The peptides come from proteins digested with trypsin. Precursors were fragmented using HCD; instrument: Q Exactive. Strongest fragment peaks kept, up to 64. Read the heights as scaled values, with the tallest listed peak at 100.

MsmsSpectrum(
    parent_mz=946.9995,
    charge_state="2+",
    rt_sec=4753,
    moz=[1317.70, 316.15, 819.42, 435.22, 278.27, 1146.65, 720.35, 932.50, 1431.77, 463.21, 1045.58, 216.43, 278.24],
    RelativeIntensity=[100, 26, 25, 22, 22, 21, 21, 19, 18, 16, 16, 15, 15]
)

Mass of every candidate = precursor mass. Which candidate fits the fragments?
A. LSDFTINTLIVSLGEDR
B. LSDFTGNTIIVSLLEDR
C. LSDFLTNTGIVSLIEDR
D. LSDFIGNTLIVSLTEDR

D; LSDFIGNTLIVSLTEDR. b and y ions matched: 2 for A, 2 for B, 3 for C and 8 for D.

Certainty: very high, 99%
Matched peaks:
  316.15 b3
  435.22 a4
  463.21 b4
  720.35 y6
  819.42 y7
  932.50 y8
  1045.58 y9
  1146.65 y10
  1317.70 y12